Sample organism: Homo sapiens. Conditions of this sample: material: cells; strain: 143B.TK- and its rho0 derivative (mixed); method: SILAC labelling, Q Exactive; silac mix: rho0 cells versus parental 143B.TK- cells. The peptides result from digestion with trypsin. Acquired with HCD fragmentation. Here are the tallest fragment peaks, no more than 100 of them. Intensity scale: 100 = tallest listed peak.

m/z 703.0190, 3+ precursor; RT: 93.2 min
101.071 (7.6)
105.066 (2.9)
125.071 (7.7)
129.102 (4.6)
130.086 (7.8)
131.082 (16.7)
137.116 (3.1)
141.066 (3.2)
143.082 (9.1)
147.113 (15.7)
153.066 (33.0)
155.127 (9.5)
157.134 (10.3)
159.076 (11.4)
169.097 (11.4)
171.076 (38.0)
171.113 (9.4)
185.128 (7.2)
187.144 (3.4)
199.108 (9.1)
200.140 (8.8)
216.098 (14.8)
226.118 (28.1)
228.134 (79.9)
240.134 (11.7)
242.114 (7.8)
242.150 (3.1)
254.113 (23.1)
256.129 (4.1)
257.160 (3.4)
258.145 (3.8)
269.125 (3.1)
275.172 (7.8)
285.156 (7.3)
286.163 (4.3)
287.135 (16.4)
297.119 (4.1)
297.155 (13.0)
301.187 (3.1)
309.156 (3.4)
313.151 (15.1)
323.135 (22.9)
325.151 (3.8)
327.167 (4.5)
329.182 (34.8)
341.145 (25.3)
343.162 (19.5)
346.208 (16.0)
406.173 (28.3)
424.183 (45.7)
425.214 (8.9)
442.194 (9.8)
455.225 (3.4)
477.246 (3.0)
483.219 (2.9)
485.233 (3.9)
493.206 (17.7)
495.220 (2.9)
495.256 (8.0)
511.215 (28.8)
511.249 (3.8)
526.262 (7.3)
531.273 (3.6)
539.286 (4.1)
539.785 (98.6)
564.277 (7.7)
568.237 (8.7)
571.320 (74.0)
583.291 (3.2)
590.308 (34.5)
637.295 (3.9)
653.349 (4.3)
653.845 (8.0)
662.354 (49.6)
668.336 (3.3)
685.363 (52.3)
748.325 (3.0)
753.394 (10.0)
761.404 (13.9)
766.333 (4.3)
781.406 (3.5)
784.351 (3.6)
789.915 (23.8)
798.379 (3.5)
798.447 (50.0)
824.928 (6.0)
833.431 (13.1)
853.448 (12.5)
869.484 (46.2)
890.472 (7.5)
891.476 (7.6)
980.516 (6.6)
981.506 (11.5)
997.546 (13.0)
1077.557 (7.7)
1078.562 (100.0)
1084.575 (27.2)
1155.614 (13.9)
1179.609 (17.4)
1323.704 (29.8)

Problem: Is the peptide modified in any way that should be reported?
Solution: Yes, it is modified: cyclisation to pyroglutamate on the N-terminus.

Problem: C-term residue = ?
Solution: K, lysine.

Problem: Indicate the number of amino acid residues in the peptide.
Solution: Peptide length = 22 residues.

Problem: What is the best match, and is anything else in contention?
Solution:
#1 [-17.0265]-QAASTSGPTPAASQALNPQAQK | secure

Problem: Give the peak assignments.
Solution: y1 at 147.11, y2 at 275.17, y3 at 346.21, y5 at 571.32, y5^2 at 286.16, y6 at 685.36, y7 at 798.45, y8 at 869.48, y9 at 997.55, y10 at 1084.58, y11 at 1155.61, y13 at 1323.70, y13^2 at 662.35, y15^2 at 761.40, y16^2 at 789.92, y17^2 at 833.43, b3 at 254.11, b4 at 341.15, b5 at 442.19, b9 at 784.35, y1-18 at 129.10, y1-17 at 130.09, y2-18 at 257.16, y2-17 at 258.15, y3-17 at 329.18, y6-17 at 668.34, y9-17 at 980.52, y13-18^2 at 653.35, y13-17^2 at 653.85, b4-18 at 323.14, b5-18 at 424.18, b6-18 at 511.22, b7-18 at 568.24, b9-18 at 766.33, a3 at 226.12, a4 at 313.15, internal AS-28 at 131.08, internal AS-18 at 141.07, internal AA at 143.08, internal AL-28 at 157.13, internal AS at 159.08, internal PA at 169.10, internal PT-28 at 171.11, internal AL at 185.13, internal PT at 199.11, internal LN-28 at 200.14, internal SQ at 216.10, internal LN at 228.13, internal PAA at 240.13, internal SGP at 242.11, internal GPT at 256.13, internal ASQ-18 at 269.13, internal ASQ at 287.14, internal PQA at 297.16, internal PAAS at 327.17, internal TSGP at 343.16, internal PQAQ at 425.21, internal PAASQ at 455.23, internal PAASQA at 526.26, Imm-Q at 101.07

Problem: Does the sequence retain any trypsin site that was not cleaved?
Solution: No.

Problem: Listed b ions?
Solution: b3, b4, b5 and b9.

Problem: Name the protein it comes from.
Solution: CREB-binding protein (CREBBP, Q92793), residues 136 to 157.